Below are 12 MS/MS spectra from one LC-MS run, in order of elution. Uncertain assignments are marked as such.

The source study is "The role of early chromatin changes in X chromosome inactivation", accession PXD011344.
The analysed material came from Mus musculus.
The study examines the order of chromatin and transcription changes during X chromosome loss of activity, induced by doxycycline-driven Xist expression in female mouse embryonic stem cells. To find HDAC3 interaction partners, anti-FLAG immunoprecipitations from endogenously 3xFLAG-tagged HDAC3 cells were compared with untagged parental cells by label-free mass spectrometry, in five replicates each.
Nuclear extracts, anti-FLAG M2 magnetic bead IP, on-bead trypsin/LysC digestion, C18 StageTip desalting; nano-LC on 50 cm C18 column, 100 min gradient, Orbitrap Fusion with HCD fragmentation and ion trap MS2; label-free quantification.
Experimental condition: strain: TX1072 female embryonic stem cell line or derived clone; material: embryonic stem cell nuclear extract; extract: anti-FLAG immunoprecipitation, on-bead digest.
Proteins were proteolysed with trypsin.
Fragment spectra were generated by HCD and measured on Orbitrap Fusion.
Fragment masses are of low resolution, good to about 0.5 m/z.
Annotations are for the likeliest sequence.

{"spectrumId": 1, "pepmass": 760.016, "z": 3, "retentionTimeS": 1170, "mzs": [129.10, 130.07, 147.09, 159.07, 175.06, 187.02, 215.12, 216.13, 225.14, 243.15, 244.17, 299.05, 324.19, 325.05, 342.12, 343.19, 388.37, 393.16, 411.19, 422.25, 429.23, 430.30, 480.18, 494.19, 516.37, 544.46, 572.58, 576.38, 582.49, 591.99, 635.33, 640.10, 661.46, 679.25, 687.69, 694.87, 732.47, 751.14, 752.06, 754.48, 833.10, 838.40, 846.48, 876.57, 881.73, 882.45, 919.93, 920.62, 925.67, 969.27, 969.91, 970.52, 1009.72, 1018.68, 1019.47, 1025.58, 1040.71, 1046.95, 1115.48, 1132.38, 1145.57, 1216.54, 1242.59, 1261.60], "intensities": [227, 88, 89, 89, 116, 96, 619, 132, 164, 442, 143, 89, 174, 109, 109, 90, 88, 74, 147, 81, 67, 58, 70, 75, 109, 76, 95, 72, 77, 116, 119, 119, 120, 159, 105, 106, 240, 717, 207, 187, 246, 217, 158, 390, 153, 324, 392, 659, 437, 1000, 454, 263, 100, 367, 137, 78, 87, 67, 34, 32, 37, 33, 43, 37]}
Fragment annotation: y1 +K (147.09), y3 +KL (388.37), y8 (1040.71), y10 +SD (1242.59), y11^2 +D (679.25), y13^2 +GS (751.14), y15^2 +SS (838.40), y17^2 +SS (925.67), y18^2 +S (969.27), y19^2 +V (1018.68), b2 +EL (243.15), b3 +V (342.12), b4 +S (429.23), y1-H2O (129.10), y17-H3PO4^2 (876.57), y18-H3PO4^2 (919.93), y19-H3PO4^2 (969.91), b2-H2O (225.14), b3-H2O (324.19), b4-H2O (411.19), a2 (215.12), y4 or b5 (516.37), b17-H3PO4^2 or y16-H3PO4^2 (833.10), b17^2 or y16^2 (881.73)
Peptide: ELVSSSSSGSDSDS[+79.9663]EVEKKLK
How sure: likely
Close rivals: ELVSSSSSGSDS[+79.9663]DSEVEKKLK, long shot
The peaks do not settle the modification site.

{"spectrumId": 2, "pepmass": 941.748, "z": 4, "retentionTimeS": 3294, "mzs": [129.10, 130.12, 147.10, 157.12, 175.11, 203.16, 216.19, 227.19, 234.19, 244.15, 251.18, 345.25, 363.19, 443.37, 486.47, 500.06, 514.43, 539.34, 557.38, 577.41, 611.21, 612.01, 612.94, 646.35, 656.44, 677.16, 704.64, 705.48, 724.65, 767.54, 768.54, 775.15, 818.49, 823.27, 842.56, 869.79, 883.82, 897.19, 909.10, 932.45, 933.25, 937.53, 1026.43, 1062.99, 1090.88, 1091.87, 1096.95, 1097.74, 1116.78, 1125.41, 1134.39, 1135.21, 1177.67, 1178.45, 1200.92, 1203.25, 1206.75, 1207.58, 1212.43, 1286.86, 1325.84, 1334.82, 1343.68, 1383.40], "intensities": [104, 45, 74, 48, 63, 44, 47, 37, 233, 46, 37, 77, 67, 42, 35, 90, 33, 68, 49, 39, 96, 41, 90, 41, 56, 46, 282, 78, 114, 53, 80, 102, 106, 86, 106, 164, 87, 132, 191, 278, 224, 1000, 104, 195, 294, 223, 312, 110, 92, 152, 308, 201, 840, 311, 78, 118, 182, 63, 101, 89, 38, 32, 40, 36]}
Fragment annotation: y1 +K (147.10), y2 +S (234.19), y3 +E (363.19), y5 +TI (577.41), y10 (1116.78), y25^2 (1383.40), y31^3 (1203.25), b6 (842.56), b7^2 +R (500.06), b9^2 +PE (612.94), b15^2 (932.45), b27^3 (1062.99), b28^3 +T (1096.95), b29^3 +I (1134.39), b30^3 +E (1177.67), y2-H2O (216.19), y3-H2O (345.25), y24-H2O^2 (1325.84), a1 or y1-H2O (129.10)
Peptide: RQEIWERPEKPGLEDVELQGTRPELTVTIESK picked at isotope +1
How sure: very likely
Bond coverage: 11 of 31

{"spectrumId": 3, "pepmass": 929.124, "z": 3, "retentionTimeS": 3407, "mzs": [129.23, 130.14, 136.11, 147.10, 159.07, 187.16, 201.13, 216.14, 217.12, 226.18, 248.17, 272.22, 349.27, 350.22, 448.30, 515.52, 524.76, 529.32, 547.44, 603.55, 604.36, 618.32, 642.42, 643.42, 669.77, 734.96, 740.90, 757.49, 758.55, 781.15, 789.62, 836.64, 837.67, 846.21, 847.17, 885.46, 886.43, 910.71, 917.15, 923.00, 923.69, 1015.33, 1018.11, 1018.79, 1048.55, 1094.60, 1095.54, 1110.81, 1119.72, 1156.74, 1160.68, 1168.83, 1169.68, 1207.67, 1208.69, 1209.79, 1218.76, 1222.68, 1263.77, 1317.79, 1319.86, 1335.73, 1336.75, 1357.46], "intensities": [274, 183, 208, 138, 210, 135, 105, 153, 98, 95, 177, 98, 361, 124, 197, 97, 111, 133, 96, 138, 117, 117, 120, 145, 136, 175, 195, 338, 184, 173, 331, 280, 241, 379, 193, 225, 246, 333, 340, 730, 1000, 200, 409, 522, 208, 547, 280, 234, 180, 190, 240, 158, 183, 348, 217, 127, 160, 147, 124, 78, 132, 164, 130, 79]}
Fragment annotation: y1 +K (147.10), y2 +T (248.17), y3 +T (349.27), y4 +V (448.30), y5 +V (547.44), y8 +STT (836.64), y10 +EE (1094.60), y11 +I (1207.67), y12 +Q (1335.73), y17^2 (1015.33), b4 (529.32), b5 +L (642.42), b6 +D (757.49), b7 +K (885.46), b8 +Y (1048.55), b8^2 (524.76), b12^2 (789.62), b13^2 +I (846.21), b14^2 +E (910.71), b16^2 +ES (1018.79), b19^2 +TTV (1169.68), y1-H2O (129.23), y12-H2O (1317.79), b19-H2O^2 (1160.68), Imm-Y (136.11), Imm-W (159.07), y3 iso1 (350.22), b6 iso1 (758.55), y10 iso1 (1095.54), y11 iso1 (1208.69), y12 iso1 (1336.75)
Peptide: NREELDKYWSQ[+0.9840]QIEESTTVVTTK
How sure: long shot
Close rivals: NREELDKYWSQQ[+0.9840]IEESTTVVTTK, long shot; NREELDKYWSQQIEESTTVVTTK picked at isotope +1, long shot; N[+0.9840]REELDKYWSQQIEESTTVVTTK, long shot

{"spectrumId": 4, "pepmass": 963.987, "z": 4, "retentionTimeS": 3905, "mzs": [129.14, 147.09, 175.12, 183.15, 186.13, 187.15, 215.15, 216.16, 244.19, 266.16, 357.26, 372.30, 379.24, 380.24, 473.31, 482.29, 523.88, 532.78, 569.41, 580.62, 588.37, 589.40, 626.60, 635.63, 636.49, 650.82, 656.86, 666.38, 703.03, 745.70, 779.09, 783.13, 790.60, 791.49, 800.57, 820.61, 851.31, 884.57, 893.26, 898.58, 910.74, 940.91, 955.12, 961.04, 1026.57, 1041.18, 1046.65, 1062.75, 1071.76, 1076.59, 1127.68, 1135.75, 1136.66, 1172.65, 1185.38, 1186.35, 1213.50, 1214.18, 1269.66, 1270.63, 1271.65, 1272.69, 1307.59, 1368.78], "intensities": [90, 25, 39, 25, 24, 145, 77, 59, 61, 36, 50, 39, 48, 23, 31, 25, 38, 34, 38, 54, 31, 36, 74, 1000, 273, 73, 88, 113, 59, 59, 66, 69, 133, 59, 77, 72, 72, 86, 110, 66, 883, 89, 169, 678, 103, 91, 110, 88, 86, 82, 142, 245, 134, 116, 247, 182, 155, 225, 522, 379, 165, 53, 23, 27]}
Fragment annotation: y1 +K (147.09), y2 +P (244.19), y3 +K (372.30), y5 +TD (588.37), y10 (1172.65), y11 +P (1269.66), y11^2 (635.63), y12 +V (1368.78), y35^3 (1213.50), b2 +TL (215.15), y1-H2O (129.14), b11-H2O (1046.65), a2 (187.15), y11 iso1 (1270.63)
Peptide: TLPPAISAEPSITLSKGDSDNSSSQVPPMLQDTDKPK picked at isotope +1
How sure: very likely
Bond coverage: 8 of 36

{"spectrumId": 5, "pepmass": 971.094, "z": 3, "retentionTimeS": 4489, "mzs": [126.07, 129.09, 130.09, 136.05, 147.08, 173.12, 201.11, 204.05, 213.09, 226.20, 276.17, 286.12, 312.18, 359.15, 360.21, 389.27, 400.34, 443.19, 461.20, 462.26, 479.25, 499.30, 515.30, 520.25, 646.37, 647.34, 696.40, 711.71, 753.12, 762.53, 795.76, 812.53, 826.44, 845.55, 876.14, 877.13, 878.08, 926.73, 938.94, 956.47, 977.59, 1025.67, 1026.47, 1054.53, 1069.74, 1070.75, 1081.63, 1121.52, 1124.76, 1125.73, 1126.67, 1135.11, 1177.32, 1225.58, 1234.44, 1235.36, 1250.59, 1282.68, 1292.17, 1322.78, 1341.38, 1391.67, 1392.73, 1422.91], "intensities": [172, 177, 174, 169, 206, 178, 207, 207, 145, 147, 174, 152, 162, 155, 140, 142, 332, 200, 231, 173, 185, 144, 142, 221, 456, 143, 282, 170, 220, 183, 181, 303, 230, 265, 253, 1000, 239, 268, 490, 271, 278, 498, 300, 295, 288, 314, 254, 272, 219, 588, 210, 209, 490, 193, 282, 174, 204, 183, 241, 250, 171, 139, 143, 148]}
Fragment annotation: y1 +K (147.08), y2 +E (276.17), y9 (956.47), y10 +L (1069.74), y14 (1391.67), y14^2 (696.40), y15^2 +I (753.12), y19^2 (1025.67), y21^2 +SL (1125.73), y22^2 +C (1177.32), b2 +LS (201.11), b9 (977.59), b8-NH3 (845.55), y14 iso1 (1392.73)
Peptide: LSENN[+0.9840]CSLDDWEIGAGHLSSSAFNSEK
How sure: toss-up
Close rivals: LSEN[+0.9840]NCSLDDWEIGAGHLSSSAFNSEK, long shot; LSENNCSLDDWEIGAGHLSSSAFN[+0.9840]SEK, long shot
The peaks do not settle the modification site.

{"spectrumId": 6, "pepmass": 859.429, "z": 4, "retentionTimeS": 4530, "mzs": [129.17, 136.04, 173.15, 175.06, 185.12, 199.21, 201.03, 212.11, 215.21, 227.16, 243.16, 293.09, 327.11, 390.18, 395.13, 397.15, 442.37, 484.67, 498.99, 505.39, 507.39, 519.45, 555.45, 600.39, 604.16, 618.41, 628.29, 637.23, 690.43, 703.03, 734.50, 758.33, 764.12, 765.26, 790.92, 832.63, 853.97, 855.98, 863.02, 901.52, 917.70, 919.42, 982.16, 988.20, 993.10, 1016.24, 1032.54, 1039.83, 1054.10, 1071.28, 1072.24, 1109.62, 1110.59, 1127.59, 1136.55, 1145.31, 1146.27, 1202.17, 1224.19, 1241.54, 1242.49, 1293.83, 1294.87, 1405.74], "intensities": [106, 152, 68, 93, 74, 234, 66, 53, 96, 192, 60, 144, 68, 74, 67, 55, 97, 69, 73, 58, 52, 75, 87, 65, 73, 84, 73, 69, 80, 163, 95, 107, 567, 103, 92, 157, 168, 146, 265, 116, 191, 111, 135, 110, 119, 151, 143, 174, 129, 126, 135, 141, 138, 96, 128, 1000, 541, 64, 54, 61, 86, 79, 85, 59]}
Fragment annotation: y11 (1127.59), y12 +N (1241.54), y16^2 (832.63), y16^3 (555.45), y18^2 +GI (917.70), y19^2 +E (982.16), y20^2 +D (1039.83), y22^3 +PN (764.12), y25^2 +PSL (1293.83), y25^3 (863.02), b2 +II (227.16), b3 +Y (390.18), b5 +EV (618.41), b9 (1032.54), b11 +LP (1242.49), a2 (199.21), y22^2 or b10 (1145.31), Imm-Y (136.04)
Peptide: IIYEVDDPSLPNDEGITALHNAVCAGHTEIVK picked at isotope +1
How sure: toss-up
Close rivals: IIYEVDDPSLPNDEGITALHN[+0.9840]AVCAGHTEIVK, long shot; IIYEVDDPSLPN[+0.9840]DEGITALHNAVCAGHTEIVK, long shot

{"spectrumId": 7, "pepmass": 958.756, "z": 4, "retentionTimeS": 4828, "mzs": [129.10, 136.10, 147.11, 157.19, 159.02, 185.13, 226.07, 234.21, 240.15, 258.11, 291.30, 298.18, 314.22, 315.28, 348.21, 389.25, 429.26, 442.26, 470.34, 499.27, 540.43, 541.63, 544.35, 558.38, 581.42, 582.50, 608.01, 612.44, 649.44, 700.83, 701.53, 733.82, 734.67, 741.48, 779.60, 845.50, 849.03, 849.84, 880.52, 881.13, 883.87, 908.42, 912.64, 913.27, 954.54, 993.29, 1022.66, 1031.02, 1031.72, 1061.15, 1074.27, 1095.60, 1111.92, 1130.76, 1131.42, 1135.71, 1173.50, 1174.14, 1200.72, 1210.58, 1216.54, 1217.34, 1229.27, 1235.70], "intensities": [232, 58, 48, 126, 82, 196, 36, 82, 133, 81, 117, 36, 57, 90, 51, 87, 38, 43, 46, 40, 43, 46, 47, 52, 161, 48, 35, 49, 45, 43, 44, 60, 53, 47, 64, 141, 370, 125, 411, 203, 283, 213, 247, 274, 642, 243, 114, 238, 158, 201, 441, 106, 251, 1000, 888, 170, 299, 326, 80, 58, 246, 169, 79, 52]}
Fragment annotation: y1 +K (147.11), y2 +S (234.21), y3 +N (348.21), y6 +TSL (649.44), y9 +SAT (908.42), y10 +N (1022.66), y11 +L (1135.71), y22^2 (1216.54), y24^3 +MS (883.87), y29^3 (1074.27), y31^3 +GL (1131.42), b2 +AL (185.13), b3 +E (314.22), b4 +K (442.26), b5 +G (499.27), b6 +L (612.44), b7 +E (741.48), b13^2 (701.53), b30^3 (1095.60), y1-H2O (129.10), a2 (157.19), p-H2O^4 (954.54)
Peptide: ALEKGLEILTDMSRPVQ[+0.9840]LSDRETLLNSATTSLNSK
How sure: toss-up
Close rivals: ALEKGLEILTDMSRPVQLSDRETLLNSATTSLNSK picked at isotope +1, long shot; ALEKGLEILTDMSRPVQLSDR[+0.9840]ETLLNSATTSLNSK, long shot; ALEKGLEILTDMSR[+0.9840]PVQLSDRETLLNSATTSLNSK, long shot

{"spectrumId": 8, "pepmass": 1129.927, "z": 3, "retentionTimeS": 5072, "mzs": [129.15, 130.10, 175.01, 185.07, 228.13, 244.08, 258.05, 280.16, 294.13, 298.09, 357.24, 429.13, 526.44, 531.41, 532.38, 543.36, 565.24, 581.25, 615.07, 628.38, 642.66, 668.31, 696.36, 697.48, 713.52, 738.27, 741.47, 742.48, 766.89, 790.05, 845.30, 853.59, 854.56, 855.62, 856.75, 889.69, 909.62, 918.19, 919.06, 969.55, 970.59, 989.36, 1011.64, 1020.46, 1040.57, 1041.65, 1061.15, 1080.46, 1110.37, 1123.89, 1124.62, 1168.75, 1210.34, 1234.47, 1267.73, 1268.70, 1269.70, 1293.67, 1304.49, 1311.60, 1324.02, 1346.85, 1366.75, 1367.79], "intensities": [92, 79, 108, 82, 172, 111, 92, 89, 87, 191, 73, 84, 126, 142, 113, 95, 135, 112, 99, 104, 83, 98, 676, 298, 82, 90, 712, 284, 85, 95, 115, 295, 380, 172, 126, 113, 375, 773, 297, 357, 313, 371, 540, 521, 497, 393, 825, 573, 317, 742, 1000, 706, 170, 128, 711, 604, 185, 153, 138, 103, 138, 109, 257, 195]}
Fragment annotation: y1 +R (175.01), y5 (531.41), y7 +PL (741.47), y8 +L (854.56), y9 +D (969.55), y10 +A (1040.57), y11 +Q (1168.75), y12 +V (1267.73), y13 +V (1366.75), y25^2 (1346.85), b2 +RH (294.13), b5 +SLA (565.24), b6 +M (696.36), b10 (1080.46), b15^2 (790.05), b17^2 +QE (918.19), b18^2 +W (1011.64), b19^2 +V (1061.15), b20^2 +V (1110.37), b22^2 +QA (1210.34), b24^2 +DL (1324.02), a1 (129.15), a6 (668.31), p-H2O^3 (1123.89), b6 iso1 (697.48), y7 iso1 (742.48), y8 iso1 (855.62), y10 iso1 (1041.65), y12 iso1 (1268.70), y13 iso1 (1367.79)
Peptide: RHSLAMPGETVLN[+0.9840]GNQEWVVQADLPLTAAIR
How sure: toss-up
Close rivals: RHSLAMPGETVLNGN[+0.9840]QEWVVQADLPLTAAIR, long shot
The peaks do not settle the modification site.

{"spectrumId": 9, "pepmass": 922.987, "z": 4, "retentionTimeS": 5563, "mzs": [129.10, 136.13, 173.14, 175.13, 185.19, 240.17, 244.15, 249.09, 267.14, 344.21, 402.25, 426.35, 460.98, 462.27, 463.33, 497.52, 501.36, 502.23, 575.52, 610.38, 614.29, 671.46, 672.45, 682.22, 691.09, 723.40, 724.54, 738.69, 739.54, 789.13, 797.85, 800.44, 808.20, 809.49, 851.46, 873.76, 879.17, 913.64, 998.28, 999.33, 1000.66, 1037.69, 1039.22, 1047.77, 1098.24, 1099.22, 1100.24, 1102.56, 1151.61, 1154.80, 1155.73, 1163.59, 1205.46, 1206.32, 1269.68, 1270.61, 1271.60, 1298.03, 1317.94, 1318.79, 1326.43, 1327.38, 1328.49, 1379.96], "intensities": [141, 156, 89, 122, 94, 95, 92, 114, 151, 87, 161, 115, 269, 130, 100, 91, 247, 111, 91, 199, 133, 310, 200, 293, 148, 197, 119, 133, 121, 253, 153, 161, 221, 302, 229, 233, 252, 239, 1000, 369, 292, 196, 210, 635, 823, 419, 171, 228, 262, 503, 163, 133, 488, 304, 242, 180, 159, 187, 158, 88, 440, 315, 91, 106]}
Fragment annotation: y1 +R (175.13), y3 +VQ (402.25), y4 +V (501.36), y5 +I (614.29), y6 +G (671.46), y7 +E (800.44), y8 +L (913.64), y9 +S (1000.66), y15^2 (809.49), y18^2 +FTE (998.28), y19^2 +V (1047.77), y20^2 +T (1098.24), y21^2 +L (1154.80), y22^2 +T (1205.46), y24^2 +GQ (1298.03), y25^2 +G (1326.43), b2 +EH (267.14), b5 +PFV (610.38), b6 +L (723.40), b7 +Q (851.46), b7^2 (426.35), b9 +SV (1037.69), b11 +GG (1151.61), b13^2 +QT (691.09), b2-H2O (249.09), y4 iso1 (502.23), b6 iso1 (724.54)
Peptide: EHPFVLQSVGGQTLTVFTESSSDKLSLEGIVVQR picked at isotope +1
How sure: very likely
Bond coverage: 21 of 33

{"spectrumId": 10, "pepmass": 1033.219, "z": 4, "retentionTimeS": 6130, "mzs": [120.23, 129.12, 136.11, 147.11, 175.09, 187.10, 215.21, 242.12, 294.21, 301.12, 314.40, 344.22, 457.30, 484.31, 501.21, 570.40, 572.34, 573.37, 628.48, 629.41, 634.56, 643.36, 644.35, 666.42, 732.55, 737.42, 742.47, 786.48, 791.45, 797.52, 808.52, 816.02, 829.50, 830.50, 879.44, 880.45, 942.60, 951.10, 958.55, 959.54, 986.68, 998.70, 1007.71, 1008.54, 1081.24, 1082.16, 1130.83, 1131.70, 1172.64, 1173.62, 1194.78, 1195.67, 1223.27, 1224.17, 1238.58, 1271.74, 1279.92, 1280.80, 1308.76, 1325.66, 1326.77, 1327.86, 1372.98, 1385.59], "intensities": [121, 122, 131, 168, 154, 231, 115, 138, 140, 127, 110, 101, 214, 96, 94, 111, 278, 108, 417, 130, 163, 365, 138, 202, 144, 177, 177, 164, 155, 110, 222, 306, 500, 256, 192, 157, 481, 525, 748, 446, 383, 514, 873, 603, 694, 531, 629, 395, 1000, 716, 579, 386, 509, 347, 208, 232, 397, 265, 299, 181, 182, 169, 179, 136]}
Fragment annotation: y1 +K (147.11), y2 +F (294.21), y3 +Y (457.30), y4 +D (572.34), y5 +A (643.36), y6 +V (742.47), y7 +S (829.50), y8 +E (958.55), y10 +TI (1172.64), y11 +V (1271.74), b3 +DQG (301.12), b11^2 (628.48), b18^2 (1007.71), b24^2 (1308.76), y1-H2O (129.12), b11-NH3 (1238.58), b14^2 or y14^2 (786.48), Imm-F (120.23), Imm-Y (136.11), y4 iso1 (573.37), y5 iso1 (644.35), y7 iso1 (830.50), y8 iso1 (959.54), y10 iso1 (1173.62)
Peptide: DQGSRHDSEQDNSDN[+0.9840]NTIFVQGLGENVTIESVADYFK
How sure: long shot
Close rivals: DQGSRHDSEQDN[+0.9840]SDNNTIFVQGLGENVTIESVADYFK, long shot; DQGSRHDSEQ[+0.9840]DNSDNNTIFVQGLGENVTIESVADYFK, long shot; DQGSRHDSEQDNSDNN[+0.9840]TIFVQGLGENVTIESVADYFK, long shot
The peaks do not settle the modification site.

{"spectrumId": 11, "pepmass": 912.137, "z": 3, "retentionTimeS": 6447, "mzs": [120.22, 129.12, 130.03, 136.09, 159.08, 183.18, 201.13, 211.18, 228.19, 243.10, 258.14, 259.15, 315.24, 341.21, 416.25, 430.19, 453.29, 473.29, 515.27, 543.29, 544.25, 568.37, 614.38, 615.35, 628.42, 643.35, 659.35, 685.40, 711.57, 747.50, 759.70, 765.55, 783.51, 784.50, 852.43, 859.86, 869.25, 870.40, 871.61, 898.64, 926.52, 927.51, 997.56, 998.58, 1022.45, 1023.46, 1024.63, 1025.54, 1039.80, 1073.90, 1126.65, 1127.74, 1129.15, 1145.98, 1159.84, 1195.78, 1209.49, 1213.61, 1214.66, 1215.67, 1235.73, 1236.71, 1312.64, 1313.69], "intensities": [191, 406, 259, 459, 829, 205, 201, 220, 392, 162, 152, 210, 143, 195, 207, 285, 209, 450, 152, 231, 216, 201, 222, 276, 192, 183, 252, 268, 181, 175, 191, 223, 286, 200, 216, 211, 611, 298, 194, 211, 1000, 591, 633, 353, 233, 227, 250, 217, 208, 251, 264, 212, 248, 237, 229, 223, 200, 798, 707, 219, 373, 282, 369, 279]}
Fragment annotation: y4 (416.25), y5 +G (473.29), y6 +W (659.35), y9 +GPL (926.52), y10 +A (997.56), y11 +E (1126.65), y12 +S (1213.61), y13 +V (1312.64), b2 +VQ (228.19), b6 (568.37), b9 +GSA (783.51), b13 (1235.73), b14^2 +W (711.57), b17^2 +VSE (869.25), y1-H2O (129.12), y8-NH3 (852.43), b2-NH3 (211.18), b9-H2O (765.55), b3 or y3-H2O (341.21), b23^2 or y23-H2O^2 (1159.84), Imm-W (159.08), y10 iso1 (998.58), y11 iso1 (1127.74), y12 iso1 (1214.66), y13 iso1 (1313.69)
Peptide: VQLGGLGSAPLNQWVSEAGPLWGGPDK picked at isotope +1
How sure: likely
Close rivals: VQLGGLGSAPLN[+0.9840]QWVSEAGPLWGGPDK, long shot; VQLGGLGSAPLNQ[+0.9840]WVSEAGPLWGGPDK, long shot

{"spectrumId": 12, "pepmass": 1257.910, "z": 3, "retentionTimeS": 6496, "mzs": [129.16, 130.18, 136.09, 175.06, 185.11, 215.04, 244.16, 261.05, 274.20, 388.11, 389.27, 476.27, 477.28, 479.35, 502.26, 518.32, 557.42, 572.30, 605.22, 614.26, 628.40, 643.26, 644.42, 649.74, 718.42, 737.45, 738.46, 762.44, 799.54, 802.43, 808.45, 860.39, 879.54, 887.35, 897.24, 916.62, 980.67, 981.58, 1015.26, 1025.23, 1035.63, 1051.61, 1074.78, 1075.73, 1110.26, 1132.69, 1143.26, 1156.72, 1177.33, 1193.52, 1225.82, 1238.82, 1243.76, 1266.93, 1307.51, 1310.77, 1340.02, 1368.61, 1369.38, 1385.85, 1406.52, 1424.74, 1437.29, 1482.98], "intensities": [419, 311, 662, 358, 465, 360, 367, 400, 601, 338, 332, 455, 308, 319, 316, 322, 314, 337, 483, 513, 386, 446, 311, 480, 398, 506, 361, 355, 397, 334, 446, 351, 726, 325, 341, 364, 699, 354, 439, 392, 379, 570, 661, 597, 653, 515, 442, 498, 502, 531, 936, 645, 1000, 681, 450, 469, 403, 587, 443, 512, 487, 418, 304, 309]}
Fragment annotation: y1 +R (175.06), y2 +V (274.20), y4 +ED (518.32), y21^2 (1132.69), y25^2 (1368.61), y27^2 +DL (1482.98), b2 +EM (261.05), b9 (1035.63)
Peptide: EMFSQLADLDDELDGMGAIGRDTDSLQ[+0.9840]SQIEDVR picked at isotope +1
How sure: toss-up
Close rivals: EMFSQLADLDDELDGMGAIGRDTDSLQSQ[+0.9840]IEDVR picked at isotope +1, long shot; EMFSQLADLDDELDGMGAIGRDTDSLQSQIEDVR picked at isotope +2, long shot
A deamidated peptide is hard to tell from a heavier isotope of the unmodified one.